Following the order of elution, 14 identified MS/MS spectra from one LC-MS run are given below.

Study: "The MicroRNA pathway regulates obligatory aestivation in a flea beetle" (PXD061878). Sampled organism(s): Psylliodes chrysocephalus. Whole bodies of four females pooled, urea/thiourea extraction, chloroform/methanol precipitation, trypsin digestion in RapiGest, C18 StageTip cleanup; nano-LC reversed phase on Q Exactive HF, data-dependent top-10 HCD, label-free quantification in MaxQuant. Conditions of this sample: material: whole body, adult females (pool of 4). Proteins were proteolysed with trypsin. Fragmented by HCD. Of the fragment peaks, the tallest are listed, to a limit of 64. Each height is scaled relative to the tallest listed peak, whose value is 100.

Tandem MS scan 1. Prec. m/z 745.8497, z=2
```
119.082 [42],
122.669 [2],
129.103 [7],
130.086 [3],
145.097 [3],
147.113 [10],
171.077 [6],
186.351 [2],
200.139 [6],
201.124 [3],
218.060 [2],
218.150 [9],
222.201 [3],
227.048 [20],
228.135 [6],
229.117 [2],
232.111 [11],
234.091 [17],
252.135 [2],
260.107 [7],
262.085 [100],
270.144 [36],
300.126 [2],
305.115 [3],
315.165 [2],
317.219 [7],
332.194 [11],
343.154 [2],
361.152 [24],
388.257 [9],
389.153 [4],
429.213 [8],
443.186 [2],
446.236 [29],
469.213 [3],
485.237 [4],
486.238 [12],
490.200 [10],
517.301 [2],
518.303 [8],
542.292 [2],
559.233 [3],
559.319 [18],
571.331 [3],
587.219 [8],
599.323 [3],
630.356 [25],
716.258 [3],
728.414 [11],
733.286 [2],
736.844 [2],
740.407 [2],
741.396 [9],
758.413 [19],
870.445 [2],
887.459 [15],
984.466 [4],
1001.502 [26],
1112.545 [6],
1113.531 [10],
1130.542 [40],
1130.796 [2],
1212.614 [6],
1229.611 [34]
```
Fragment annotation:
262.085 → b2
1130.542 → y10
1229.611 → y11
446.236 → y4
1001.502 → y9
630.356 → y6
361.152 → b3
758.413 → y7
559.319 → y5
234.091 → a2
887.459 → y8
232.111 → int(C[Carbamidomethyl]V-CO)
332.194 → y3
147.113 → y1
490.200 → b4
741.396 → y7-NH3
218.150 → y2
429.213 → y4-NH3
587.219 → b5-NH3
260.107 → int(C[Carbamidomethyl]V)
129.103 → y1-H2O
228.135 → int(LN)
200.139 → y2-H2O
984.466 → y9-NH3
716.258 → b6-NH3
130.086 → y1-NH3
201.124 → y2-NH3
736.844 → prec-H2O++
542.292 → y5-NH3
229.117 → int(VE)
733.286 → b6
315.165 → y3-NH3
443.186 → int(NEQA)
Candidate peptides:
1) TC[Carbamidomethyl]VENEQALNNAK (very high, 99%)
Theoretical neutral mass: 1489.6831 Da
Backbone bonds with an ion: 11 of 12
Source protein: Sidoreflexin (PSYICH_LOCUS7714, A0A9P0CYQ5)
Measured neutral mass: 1489.685 Da

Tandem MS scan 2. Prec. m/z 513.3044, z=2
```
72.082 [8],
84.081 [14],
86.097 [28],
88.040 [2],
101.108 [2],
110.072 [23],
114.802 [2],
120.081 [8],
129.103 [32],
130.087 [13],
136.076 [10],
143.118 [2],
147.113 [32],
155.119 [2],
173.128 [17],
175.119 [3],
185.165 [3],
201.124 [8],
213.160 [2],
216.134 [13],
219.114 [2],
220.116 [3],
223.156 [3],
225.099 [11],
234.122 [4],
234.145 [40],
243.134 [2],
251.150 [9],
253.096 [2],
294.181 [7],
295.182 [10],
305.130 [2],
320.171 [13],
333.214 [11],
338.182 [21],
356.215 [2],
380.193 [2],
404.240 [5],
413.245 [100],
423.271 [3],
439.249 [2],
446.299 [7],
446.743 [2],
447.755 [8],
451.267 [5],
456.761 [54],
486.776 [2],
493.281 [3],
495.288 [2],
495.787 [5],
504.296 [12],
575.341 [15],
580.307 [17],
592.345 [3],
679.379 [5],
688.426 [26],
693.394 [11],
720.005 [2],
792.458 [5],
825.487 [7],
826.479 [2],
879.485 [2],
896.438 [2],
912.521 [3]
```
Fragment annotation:
413.245 → y7++
456.761 → y8++
234.145 → y2
147.113 → y1
129.103 → y1-H2O
86.097 → Imm-L/I
688.426 → y6
110.072 → Imm-H
338.182 → b3
173.128 → a2
580.307 → b5
575.341 → y5
84.081 → Imm-K-NH3
216.134 → y2-H2O
130.087 → y1-NH3
320.171 → b3-H2O
504.296 → prec-H2O++
693.394 → b6
333.214 → y3
225.099 → int(SH)
251.150 → int(HL)
201.124 → b2
72.082 → Imm-V
447.755 → y8-H2O++
825.487 → y7
446.299 → y4
792.458 → b7
451.267 → b4
404.240 → y7-H2O++
185.165 → int(IV-CO)
423.271 → a4
223.156 → int(HL-CO)
912.521 → y8
493.281 → int(HLEI)
213.160 → int(IV)
380.193 → int(HLE)
243.134 → int(LE)
356.215 → int(LEI)
879.485 → b8
101.108 → Imm-K
Candidate peptides:
1) LSHLEIVSK (very high, 99%)
Theoretical neutral mass: 1024.5917 Da
Backbone bonds with an ion: 8 of 8
Source protein: Fatty acid synthase (PSYICH_LOCUS15116, A0A9P0DBQ1)
Measured neutral mass: 1024.594 Da

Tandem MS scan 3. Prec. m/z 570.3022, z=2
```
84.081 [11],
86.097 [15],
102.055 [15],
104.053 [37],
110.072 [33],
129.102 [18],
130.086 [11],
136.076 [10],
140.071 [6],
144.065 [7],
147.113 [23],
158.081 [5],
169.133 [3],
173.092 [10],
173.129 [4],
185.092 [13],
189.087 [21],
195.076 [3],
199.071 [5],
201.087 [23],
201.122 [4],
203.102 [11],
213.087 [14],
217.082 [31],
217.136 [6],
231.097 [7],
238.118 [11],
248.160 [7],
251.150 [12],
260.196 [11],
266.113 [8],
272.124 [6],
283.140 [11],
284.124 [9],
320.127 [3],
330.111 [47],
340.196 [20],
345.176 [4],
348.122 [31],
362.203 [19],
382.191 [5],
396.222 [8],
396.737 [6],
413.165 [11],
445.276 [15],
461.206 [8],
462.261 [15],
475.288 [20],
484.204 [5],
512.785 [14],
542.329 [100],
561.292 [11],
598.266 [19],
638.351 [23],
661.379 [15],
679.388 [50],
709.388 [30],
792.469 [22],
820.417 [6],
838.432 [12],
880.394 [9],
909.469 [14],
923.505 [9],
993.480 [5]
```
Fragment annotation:
542.329 → y5
679.388 → y6
330.111 → b3-H2O
104.053 → Imm-M
110.072 → Imm-H
348.122 → b3
217.082 → b2
147.113 → y1
792.469 → y7
189.087 → a2
340.196 → y6++
598.266 → b5
129.102 → y1-H2O
86.097 → Imm-L/I
462.261 → y8++
445.276 → y4
512.785 → y9++
251.150 → int(IH)
283.140 → int(PGQ)
561.292 → prec-H2O++
84.081 → Imm-K-NH3
130.086 → y1-NH3
260.196 → y2
923.505 → y8
880.394 → b8
396.222 → int(PGQL)
461.206 → b4
396.737 → y7++
382.191 → int(MIH)
993.480 → b9
199.071 → b2-H2O
320.127 → a3
Candidate peptides:
1) DTMIHPGQLK (high, 90%)
Theoretical neutral mass: 1138.5805 Da
Backbone bonds with an ion: 8 of 9
Source protein: Pyrroline-5-carboxylate reductase (PSYICH_LOCUS8527, A0A9P0GCL4)
Measured neutral mass: 1138.590 Da

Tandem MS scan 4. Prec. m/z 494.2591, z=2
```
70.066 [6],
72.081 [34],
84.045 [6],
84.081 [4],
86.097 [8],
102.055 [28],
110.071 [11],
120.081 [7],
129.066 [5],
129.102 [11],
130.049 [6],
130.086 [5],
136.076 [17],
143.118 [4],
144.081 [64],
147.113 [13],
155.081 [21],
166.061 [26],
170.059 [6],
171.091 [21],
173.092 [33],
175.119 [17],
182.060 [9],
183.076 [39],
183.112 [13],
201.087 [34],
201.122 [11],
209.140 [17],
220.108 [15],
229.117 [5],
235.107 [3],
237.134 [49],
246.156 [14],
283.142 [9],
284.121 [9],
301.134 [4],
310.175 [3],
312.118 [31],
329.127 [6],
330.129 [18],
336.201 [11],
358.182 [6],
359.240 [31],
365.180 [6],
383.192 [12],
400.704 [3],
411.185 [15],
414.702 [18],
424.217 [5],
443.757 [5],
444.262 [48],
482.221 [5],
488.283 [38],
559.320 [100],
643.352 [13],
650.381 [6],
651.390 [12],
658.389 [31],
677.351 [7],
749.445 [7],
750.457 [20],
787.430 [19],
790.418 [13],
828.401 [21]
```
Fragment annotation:
559.320 → y5
183.076 → b2-H2O
488.283 → y4
72.081 → Imm-V
201.087 → b2
173.092 → a2
312.118 → b3-H2O
658.389 → y6
359.240 → y3
102.055 → a1
787.430 → y7
330.129 → b3
175.119 → y1
411.185 → b4-H2O
246.156 → y2
201.122 → int(EV-CO)
86.097 → Imm-L/I
84.045 → Imm-E-H2O
229.117 → int(EV)
482.221 → b5-H2O
Candidate peptides:
1) EAEVAELAR (very high, 99%)
Theoretical neutral mass: 986.5033 Da
Backbone bonds with an ion: 7 of 8
Source protein: Uncharacterized protein (PSYICH_LOCUS8518, A0A9P0GG61)
Measured neutral mass: 986.504 Da

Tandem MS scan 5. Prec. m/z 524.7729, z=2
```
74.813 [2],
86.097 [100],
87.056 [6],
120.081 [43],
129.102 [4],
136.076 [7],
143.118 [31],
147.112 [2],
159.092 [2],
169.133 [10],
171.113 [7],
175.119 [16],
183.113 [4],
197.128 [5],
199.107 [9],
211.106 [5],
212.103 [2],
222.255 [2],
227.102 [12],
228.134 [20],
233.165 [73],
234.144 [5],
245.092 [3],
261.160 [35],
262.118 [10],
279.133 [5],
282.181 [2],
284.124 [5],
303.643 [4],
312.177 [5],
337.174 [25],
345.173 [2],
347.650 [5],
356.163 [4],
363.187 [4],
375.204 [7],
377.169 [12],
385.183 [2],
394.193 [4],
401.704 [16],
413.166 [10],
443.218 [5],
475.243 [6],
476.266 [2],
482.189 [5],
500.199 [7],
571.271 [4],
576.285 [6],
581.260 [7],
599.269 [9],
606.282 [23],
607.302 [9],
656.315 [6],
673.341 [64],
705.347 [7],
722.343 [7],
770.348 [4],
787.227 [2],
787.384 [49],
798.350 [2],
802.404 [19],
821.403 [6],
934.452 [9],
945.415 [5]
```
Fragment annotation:
86.097 → Imm-L/I
228.134 → b2
607.302 → y5
722.343 → y6
821.403 → y7
87.056 → Imm-N
211.106 → b2-NH3
234.144 → y2
129.102 → y1-H2O
363.187 → y3
345.173 → y3-H2O
147.112 → y1
476.266 → y4
Candidate peptides:
1) LNVDMIESK (very high, 98%)
Theoretical neutral mass: 1047.5270 Da
Backbone bonds with an ion: 7 of 8
Source protein: V-type proton ATPase subunit C (PSYICH_LOCUS14409, A0A9P0D8M1)
Measured neutral mass: 1047.531 Da
Likely interfering peptide: IFNPTWNR/2 at m/z 524.27, with y1 175.119, b2 261.160, b3 375.204, y4 576.285, y5 673.341, y6 787.384, y7 934.452

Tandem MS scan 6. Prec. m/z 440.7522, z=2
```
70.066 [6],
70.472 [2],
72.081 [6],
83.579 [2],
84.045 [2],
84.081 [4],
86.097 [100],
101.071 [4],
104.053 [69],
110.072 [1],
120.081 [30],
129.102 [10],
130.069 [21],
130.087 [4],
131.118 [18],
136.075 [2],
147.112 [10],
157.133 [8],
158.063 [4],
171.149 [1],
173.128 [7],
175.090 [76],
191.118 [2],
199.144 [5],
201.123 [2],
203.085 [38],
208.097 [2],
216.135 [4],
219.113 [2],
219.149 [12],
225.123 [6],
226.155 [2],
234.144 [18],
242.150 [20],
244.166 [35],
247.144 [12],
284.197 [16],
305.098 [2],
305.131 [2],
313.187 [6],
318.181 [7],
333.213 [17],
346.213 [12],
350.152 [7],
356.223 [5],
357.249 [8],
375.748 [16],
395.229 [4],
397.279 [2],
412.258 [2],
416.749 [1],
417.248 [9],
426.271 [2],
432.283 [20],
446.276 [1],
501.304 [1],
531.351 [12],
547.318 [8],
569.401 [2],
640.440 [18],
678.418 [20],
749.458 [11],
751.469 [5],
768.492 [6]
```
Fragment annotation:
175.090 → a2
104.053 → Imm-M
203.085 → b2
120.081 → Imm-F
432.283 → y4
678.418 → y6
234.144 → y2
333.213 → y3
247.144 → int(FV)
219.149 → int(FV-CO)
531.351 → y5
346.213 → int(FVV)
749.458 → y7
129.102 → y1-H2O
147.112 → y1
417.248 → int(AFVV)
318.181 → int(AFV)
350.152 → b3
72.081 → Imm-V
199.144 → int(VV)
84.081 → Imm-K-NH3
216.135 → y2-H2O
130.087 → y1-NH3
219.113 → int(AF)
191.118 → int(AF-CO)
171.149 → int(VV-CO)
Candidate peptides:
1) MAFVVVSK (very high, 99%)
Theoretical neutral mass: 879.4888 Da
Backbone bonds with an ion: 7 of 7
Source protein: Piwi (PSYICH_LOCUS14431, A0A9P0D8T4)
Measured neutral mass: 879.490 Da

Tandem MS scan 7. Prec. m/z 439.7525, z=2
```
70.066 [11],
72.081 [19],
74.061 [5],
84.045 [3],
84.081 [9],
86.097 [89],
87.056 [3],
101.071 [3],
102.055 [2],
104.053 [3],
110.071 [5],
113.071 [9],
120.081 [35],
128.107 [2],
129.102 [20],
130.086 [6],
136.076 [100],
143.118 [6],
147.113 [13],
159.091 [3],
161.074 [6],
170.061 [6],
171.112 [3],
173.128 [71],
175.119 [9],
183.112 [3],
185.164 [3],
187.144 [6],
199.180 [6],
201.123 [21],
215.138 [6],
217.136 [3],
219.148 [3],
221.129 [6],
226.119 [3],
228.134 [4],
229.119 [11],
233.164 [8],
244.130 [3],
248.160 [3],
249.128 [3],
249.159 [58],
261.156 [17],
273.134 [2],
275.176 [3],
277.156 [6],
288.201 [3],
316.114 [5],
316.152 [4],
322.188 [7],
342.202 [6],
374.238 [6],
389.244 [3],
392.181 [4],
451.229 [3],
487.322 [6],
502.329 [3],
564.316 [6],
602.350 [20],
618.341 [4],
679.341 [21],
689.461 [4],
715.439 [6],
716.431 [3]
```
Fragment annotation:
136.076 → Imm-Y
86.097 → Imm-L/I
249.159 → a2
201.123 → int(LD-CO)
129.102 → y1-H2O
602.350 → y5
261.156 → y2
147.113 → y1
229.119 → int(LD)
84.081 → Imm-K-NH3
277.156 → b2
342.202 → int(LDL)
130.086 → y1-NH3
374.238 → y3
487.322 → y4
715.439 → y6
228.134 → int(LN)
618.341 → b5
392.181 → b3
244.130 → y2-NH3
87.056 → Imm-N
Candidate peptides:
1) YLDLLNK (very high, 98%)
Theoretical neutral mass: 877.4909 Da
Backbone bonds with an ion: 6 of 6
Measured neutral mass: 877.490 Da

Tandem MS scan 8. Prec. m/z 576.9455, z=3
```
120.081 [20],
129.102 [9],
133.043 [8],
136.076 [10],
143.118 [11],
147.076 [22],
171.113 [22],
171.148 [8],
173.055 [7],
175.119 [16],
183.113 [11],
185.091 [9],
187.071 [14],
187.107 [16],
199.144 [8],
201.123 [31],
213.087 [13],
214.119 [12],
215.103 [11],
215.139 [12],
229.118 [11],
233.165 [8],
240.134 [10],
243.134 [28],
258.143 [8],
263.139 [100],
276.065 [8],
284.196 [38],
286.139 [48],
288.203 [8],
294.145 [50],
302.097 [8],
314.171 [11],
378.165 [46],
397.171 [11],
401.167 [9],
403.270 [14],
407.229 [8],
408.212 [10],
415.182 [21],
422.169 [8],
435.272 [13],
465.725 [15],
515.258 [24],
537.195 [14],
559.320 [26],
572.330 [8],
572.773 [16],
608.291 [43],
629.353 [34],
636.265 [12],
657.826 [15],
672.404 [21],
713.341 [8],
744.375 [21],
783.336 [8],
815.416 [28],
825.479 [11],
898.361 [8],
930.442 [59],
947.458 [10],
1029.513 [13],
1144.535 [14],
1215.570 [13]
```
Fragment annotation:
930.442 → y8
286.139 → b3
608.291 → y11++
629.353 → y5
201.123 → int(DI-CO)
815.416 → y7
243.134 → int(IE)
515.258 → y9++
171.113 → int(VA)
744.375 → y6
415.182 → b4
120.081 → Imm-F
572.773 → y10++
187.107 → int(DV-CO)
175.119 → y1
465.725 → y8++
657.826 → y12++
1144.535 → y10
187.071 → int(AD)
435.272 → y3
1029.513 → y9
1215.570 → y11
215.139 → int(IE-CO)
397.171 → b4-H2O
229.118 → int(DI)
215.103 → int(DV)
143.118 → int(VA-CO)
408.212 → y7++
401.167 → int(ADVD)
713.341 → y13-H2O++
288.203 → y2
572.330 → y4
302.097 → int(DAD)
258.143 → a3
173.055 → b2
Candidate peptides:
1) GDIEVADVDADGHFIR (very high, 99%)
Theoretical neutral mass: 1727.8115 Da
Backbone bonds with an ion: 14 of 15
Source protein: Lamin (PSYICH_LOCUS3194, A0A9P0CK42)
Measured neutral mass: 1727.815 Da

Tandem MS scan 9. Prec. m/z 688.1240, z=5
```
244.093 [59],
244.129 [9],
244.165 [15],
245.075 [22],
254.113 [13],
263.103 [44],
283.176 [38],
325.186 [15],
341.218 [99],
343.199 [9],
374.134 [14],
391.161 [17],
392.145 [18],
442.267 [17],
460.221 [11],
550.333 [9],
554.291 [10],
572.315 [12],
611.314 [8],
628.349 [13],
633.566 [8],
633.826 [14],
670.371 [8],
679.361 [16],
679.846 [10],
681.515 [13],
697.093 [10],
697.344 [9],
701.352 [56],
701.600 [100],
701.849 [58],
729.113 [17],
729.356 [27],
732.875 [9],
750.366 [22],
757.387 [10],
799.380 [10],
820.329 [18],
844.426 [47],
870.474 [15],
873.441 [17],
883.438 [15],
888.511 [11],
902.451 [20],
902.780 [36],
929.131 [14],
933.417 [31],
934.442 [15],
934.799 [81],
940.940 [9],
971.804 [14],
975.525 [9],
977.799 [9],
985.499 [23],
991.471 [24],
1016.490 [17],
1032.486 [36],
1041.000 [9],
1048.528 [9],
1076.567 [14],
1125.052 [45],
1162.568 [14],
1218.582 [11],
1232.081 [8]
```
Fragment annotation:
341.218 → y3
934.799 → y25+++
244.093 → b2
844.426 → y22+++
1125.052 → y19++
263.103 → int(FD)
283.176 → int(PGK)
902.780 → y24+++ isotope
1032.486 → y17-NH3++
991.471 → y16++
985.499 → y8
750.366 → y19+++
245.075 → int(DE)
902.451 → y24+++
392.145 → int(EFD)
442.267 → y4
391.161 → b3
873.441 → y23+++
244.165 → y2
883.438 → y14++
870.474 → y7
374.134 → b3-NH3
628.349 → y5
757.387 → y6
554.291 → int(PSSPGK)
940.940 → y15++
550.333 → int(PGKPAV)
732.875 → y12++
1041.000 → y17++
977.799 → y26+++
244.129 → int(DK)
611.314 → y10++
Candidate peptides:
1) NEFDEPSSPGKPAVTDWDKDHVDLEWTPPK (very high, 99%)
Theoretical neutral mass: 3435.5895 Da
Backbone bonds with an ion: 21 of 29
Source protein: non-specific serine/threonine protein kinase (PSYICH_LOCUS4557, A0A9P0CR31)
Measured neutral mass: 3435.584 Da

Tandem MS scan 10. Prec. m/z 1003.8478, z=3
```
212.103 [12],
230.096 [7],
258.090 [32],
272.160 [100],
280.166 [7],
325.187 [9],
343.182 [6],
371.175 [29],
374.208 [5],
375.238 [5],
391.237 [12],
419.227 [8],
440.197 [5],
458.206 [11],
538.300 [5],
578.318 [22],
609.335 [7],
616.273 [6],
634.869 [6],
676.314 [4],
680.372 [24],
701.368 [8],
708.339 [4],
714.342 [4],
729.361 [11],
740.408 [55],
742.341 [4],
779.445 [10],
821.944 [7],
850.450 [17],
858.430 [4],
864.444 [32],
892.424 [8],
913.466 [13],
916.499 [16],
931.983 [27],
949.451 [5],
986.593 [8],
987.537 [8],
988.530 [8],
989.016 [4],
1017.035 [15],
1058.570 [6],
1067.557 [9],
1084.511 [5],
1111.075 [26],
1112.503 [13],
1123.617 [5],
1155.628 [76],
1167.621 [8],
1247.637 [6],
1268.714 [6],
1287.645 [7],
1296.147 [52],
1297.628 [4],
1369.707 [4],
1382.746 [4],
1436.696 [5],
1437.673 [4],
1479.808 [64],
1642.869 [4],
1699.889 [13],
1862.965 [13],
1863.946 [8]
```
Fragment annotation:
272.160 → b3
1155.628 → y11
1479.808 → y14
740.408 → y14++
1296.147 → y24++
258.090 → int(PC[Carbamidomethyl])
371.175 → int(PC[Carbamidomethyl]I)
931.983 → y17++
1111.075 → y21++
680.372 → y6
578.318 → y11++
850.450 → y16++
916.499 → y8
1017.035 → y19++
1699.889 → y16
1862.965 → y17
913.466 → y25+++
212.103 → int(PN)
391.237 → a4
458.206 → int(PC[Carbamidomethyl]IS)
779.445 → y7
325.187 → int(PNL)
1067.557 → y20++
1167.621 → y22++
988.530 → y18++
419.227 → b4
987.537 → y9
821.944 → y15++
609.335 → y5
1287.645 → y24-NH3++
230.096 → int(PC[Carbamidomethyl]-CO)
1247.637 → y23++
1268.714 → y12
616.273 → int(PC[Carbamidomethyl]ISTG)
1058.570 → y10
538.300 → y4
375.238 → y3
858.430 → b8-H2O
1642.869 → y15
1382.746 → y13
1369.707 → y25++
676.314 → b6
Candidate peptides:
1) SIAFPC[Carbamidomethyl]ISTGIYGYPNLPAAHVAAYTVR (very high, 99%)
Theoretical neutral mass: 3008.5218 Da
Backbone bonds with an ion: 23 of 27
Source protein: Macro domain-containing protein (PSYICH_LOCUS12972, A0A9P0D0W4)
Measured neutral mass: 3008.522 Da

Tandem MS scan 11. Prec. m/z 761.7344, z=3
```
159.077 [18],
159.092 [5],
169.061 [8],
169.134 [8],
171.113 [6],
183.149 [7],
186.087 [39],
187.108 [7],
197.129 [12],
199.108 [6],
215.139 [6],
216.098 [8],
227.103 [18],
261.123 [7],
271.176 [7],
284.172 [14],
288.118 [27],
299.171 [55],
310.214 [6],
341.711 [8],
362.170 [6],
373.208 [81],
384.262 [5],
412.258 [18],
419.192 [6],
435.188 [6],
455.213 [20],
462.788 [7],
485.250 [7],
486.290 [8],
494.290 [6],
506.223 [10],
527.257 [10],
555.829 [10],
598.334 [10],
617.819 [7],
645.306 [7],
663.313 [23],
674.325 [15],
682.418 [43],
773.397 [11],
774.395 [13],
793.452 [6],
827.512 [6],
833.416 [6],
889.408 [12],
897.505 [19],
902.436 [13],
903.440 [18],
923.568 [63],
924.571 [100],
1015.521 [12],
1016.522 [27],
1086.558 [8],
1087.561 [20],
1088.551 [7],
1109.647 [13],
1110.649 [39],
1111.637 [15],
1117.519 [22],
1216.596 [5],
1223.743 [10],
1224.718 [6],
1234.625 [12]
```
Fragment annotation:
373.208 → y3
682.418 → y6
897.505 → y8
341.711 → y6++
486.290 → y4
187.108 → y3++
833.416 → b8
793.452 → y7-NH3
171.113 → b2
Candidate peptides:
1) AVPYTGPFPELDVSQPVIPEK (high, 90%)
Theoretical neutral mass: 2282.1835 Da
Backbone bonds with an ion: 6 of 20
Source protein: Acetyl-CoA carboxylase (PSYICH_LOCUS350, A0A9P0CJ11)
Measured neutral mass: 2282.181 Da
Likely interfering peptide: ANIIWPGLSAPIIR/2 at m/z 760.95, with b2 186.087, b3 299.171, b4 412.258, b5 598.334, y9 923.568, y10 1109.647

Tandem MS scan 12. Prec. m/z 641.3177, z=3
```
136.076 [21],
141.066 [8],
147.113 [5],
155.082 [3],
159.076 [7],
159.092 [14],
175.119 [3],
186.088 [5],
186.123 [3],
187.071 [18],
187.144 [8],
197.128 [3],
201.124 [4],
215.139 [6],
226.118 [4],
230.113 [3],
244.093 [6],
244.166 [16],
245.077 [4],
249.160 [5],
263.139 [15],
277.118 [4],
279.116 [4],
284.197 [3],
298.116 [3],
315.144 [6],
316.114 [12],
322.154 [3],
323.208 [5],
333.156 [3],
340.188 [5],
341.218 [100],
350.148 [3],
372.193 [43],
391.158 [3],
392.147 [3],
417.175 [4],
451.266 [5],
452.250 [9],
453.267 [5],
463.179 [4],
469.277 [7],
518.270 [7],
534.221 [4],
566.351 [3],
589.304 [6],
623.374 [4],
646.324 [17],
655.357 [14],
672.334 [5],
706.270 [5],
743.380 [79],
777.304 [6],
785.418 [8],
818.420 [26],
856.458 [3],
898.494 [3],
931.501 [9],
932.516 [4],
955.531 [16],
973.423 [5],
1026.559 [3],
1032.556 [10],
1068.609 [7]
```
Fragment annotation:
341.218 → y3
818.420 → y6
136.076 → Imm-Y
187.071 → b2
244.166 → y2
655.357 → y5
159.092 → Imm-W
316.114 → b3
1032.556 → y8
931.501 → y7
452.250 → y4-NH3
187.144 → int(LT-CO)
469.277 → y4
159.076 → a2
215.139 → int(LT)
244.093 → int(AGD)
315.144 → int(WQ)
777.304 → b8
147.113 → y1
451.266 → y4-H2O
973.423 → b10-H2O
706.270 → b7
323.208 → y3-H2O
534.221 → b5
463.179 → b4
245.077 → int(DE)
277.118 → int(EF)
226.118 → int(QP)
350.148 → int(YW)
392.147 → int(DEF)
322.154 → int(YW-CO)
391.158 → int(FAGD)
197.128 → int(LT-H2O)
Candidate peptides:
1) ADEFAGDALTLYWQPPK (very high, 99%)
Theoretical neutral mass: 1920.9258 Da
Backbone bonds with an ion: 14 of 16
Source protein: non-specific serine/threonine protein kinase (PSYICH_LOCUS4557, A0A9P0CR31)
Measured neutral mass: 1920.931 Da

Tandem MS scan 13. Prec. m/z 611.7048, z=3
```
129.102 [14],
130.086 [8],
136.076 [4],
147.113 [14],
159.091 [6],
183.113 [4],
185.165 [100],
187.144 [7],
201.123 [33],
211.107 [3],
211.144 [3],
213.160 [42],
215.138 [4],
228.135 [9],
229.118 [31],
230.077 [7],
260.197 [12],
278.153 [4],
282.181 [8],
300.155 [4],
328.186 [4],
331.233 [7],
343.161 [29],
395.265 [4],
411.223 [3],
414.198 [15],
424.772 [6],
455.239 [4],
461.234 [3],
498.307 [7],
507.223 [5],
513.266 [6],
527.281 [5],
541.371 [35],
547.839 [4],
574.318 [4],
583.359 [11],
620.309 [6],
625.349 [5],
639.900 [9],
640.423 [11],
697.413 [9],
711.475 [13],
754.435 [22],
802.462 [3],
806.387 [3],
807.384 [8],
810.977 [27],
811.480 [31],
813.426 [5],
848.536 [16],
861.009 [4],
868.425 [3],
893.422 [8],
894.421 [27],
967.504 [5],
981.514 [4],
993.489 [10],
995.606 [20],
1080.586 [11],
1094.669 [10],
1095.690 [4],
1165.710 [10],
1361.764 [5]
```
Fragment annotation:
185.165 → a2
213.160 → b2
541.371 → y5
201.123 → int(DL-CO)
229.118 → int(DL)
811.480 → y15++ isotope
343.161 → int(LND)
810.977 → y15++
754.435 → y14++
995.606 → y9
848.536 → y8
414.198 → int(NDLA)
147.113 → y1
129.102 → y1-H2O
711.475 → y7
260.197 → y2
583.359 → y11++
1094.669 → y10
1165.710 → y11
697.413 → y13++
228.135 → int(LN)
639.900 → y12++
130.086 → y1-NH3
282.181 → int(PLA)
498.307 → y9++
331.233 → y3
230.077 → int(ND)
424.772 → y8++
300.155 → int(DLA)
455.239 → int(AVFH)
547.839 → y10++
395.265 → int(PLAL)
211.144 → int(PL)
802.462 → y15-NH3++
Candidate peptides:
1) LVLNDLAVFHAVPLALK (very high, 99%)
Theoretical neutral mass: 1832.0924 Da
Backbone bonds with an ion: 13 of 16
Source protein: CHK kinase-like domain-containing protein (PSYICH_LOCUS6774, A0A9P0GAV4)
Measured neutral mass: 1832.093 Da

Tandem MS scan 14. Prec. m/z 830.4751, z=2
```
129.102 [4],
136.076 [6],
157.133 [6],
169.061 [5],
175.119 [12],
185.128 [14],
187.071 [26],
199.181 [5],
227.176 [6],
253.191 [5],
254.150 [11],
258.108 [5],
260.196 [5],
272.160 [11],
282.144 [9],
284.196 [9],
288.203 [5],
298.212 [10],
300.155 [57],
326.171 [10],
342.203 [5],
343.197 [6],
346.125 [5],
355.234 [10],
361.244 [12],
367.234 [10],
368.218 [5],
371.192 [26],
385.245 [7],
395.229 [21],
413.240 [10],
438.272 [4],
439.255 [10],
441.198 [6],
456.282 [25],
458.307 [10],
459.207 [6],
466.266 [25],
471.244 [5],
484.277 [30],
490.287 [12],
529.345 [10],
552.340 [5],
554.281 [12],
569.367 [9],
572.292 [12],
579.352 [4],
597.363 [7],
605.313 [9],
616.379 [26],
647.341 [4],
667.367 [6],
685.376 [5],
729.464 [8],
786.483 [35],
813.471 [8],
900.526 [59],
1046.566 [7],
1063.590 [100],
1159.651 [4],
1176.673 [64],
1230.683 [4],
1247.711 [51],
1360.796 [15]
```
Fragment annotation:
1063.590 → y10
1176.673 → y11
900.526 → y9
300.155 → b3
1247.711 → y12
786.483 → y8
484.277 → b5
187.071 → b2
616.379 → y6
456.282 → a5
466.266 → b5-H2O
395.229 → b4-H2O
1360.796 → y13
185.128 → int(LA)
175.119 → y1
272.160 → a3
458.307 → y4
355.234 → int(GILA)
529.345 → y5
413.240 → b4
298.212 → int(ILA)
282.144 → b3-H2O
284.196 → int(GIL)
569.367 → a6
729.464 → y7
597.363 → b6
385.245 → a4
1046.566 → y10-NH3
227.176 → int(IL)
136.076 → Imm-Y
157.133 → int(LA-CO)
288.203 → y2
199.181 → int(IL-CO)
169.061 → b2-H2O
1159.651 → y11-NH3
579.352 → b6-H2O
1230.683 → y12-NH3
Candidate peptides:
1) EGILALYNGLSAGLLR (very high, 99%)
Theoretical neutral mass: 1658.9356 Da
Backbone bonds with an ion: 13 of 15
Source protein: Mitochondrial 2-oxoglutarate/malate carrier protein (PSYICH_LOCUS2028, A0A9P0CAR4)
Measured neutral mass: 1658.936 Da